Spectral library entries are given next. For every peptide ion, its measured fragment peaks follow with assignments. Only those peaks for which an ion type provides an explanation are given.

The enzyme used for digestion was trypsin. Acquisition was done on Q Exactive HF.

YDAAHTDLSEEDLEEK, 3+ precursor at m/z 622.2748
129.102	270	y1-H2O
130.086	119	y1-NH3
136.076	999	imm(Y)
147.113	215	y1
251.101	96	a2
258.144	173	y2-H2O
276.155	129	y2
279.097	81	b2
387.187	115	y3-H2O
405.196	56	y3
518.284	110	y4
633.304	74	y5
762.352	91	y6
774.300	83	b7
978.426	67	y8
Estimated confidence: confident, 99%

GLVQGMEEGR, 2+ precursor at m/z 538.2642
84.045	114	imm(E-H2O)
86.097	999	imm(L/I)
101.071	143	imm(Q)
102.055	84	imm(E)
104.053	88	imm(M)
112.087	53	imm(R-NH3)
143.118	604	a2
158.092	70	y1-NH3
171.113	501	b2
175.119	243	y1
185.165	562	int LV-CO
186.087	54	int QG
213.159	132	int LV
228.134	168	int VQ
232.140	275	y2
270.180	123	b3
285.155	40	int VQG
361.182	180	y3
394.671	187	y7-H2O++
472.217	42	y4-H2O
490.225	127	y4
621.268	120	y5
661.257	45	y6-NH3
678.286	817	y6
788.328	106	y7-H2O
789.320	280	y7-NH3
806.344	312	y7
905.409	134	y8
Estimated confidence: confident, 99%

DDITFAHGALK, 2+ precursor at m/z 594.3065
84.081	94	imm(K-NH3)
86.097	999	imm(L/I)
110.072	115	imm(H)
120.081	180	imm(F)
129.102	182	y1-H2O
130.086	81	y1-NH3
147.113	193	y1
231.060	81	b2
344.147	27	b3
388.254	33	y4
525.310	33	y5
596.355	34	y6
743.415	60	y7
844.458	62	y8
910.416	103	b9-H2O
Estimated confidence: confident, 99%

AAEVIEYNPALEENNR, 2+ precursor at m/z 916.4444
136.075	69	imm(Y)
143.081	459	b2
169.096	38	int PA
175.119	103	y1
185.164	64	int VI-CO
201.087	117	int AE
201.123	79	int EV-CO
213.159	67	int VI
215.138	32	int IE-CO
229.117	110	int EV
243.134	112	int IE
244.129	51	a3
272.124	806	b3
289.159	41	y2
300.156	128	int AEV
314.171	39	int ALE
324.191	46	int EVI-H2O
342.202	61	int EVI
343.198	203	a4
371.192	427	b4
403.205	140	y3
456.282	47	a5
471.246	30	int EVIE
484.278	92	b5
532.247	199	y4
613.319	63	b6
661.288	190	y5
774.372	131	y6
845.407	94	y7
925.437	86	y8-NH3
942.461	999	y8
1038.497	30	y9-H2O
1039.479	80	y9-NH3
1056.505	425	y9
1219.567	454	y10
1330.598	63	y11-H2O
1331.599	75	y11-H2O isotope
1348.611	430	y11
1444.678	29	y12-NH3
1461.695	306	y12
Estimated confidence: confident, 99%

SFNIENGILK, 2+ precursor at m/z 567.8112
84.045	43	imm(E-H2O)
84.081	79	imm(K-NH3)
86.097	406	imm(L/I)
87.056	222	imm(N)
102.055	45	imm(E)
120.081	298	imm(F)
129.102	117	y1-H2O
130.086	61	y1-NH3
147.113	141	y1
200.139	116	int NI-CO
207.112	999	a2
215.138	27	int IE-CO
228.134	44	int NI
235.106	182	b2
242.186	20	y2-H2O
243.132	29	int IE
260.196	114	y2
262.118	32	int FN
285.156	45	int NGI
301.113	54	int ENG
349.150	59	b3
357.177	21	int NIE
414.196	48	int IENG
430.301	48	y4
544.345	79	y5
655.375	35	y6-H2O
673.387	142	y6
786.470	51	y7
883.486	40	y8-NH3
900.512	87	y8
Estimated confidence: confident, 99%

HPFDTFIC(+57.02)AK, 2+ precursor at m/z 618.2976
86.097	999	imm(L/I)
110.072	861	imm(H)
120.081	405	imm(F)
129.102	412	y1-H2O
130.086	176	y1-NH3
133.043	300	imm(C(cam))
147.113	302	y1
200.140	74	y2-H2O
201.123	125	y2-NH3
218.151	125	y2
235.120	298	b2
360.156	107	int PFD
364.174	105	b3-H2O
378.182	198	y3
609.290	123	p-H2O++
727.318	60	b6-H2O
840.408	67	b7-H2O
854.414	63	y7
Estimated confidence: confident, 99%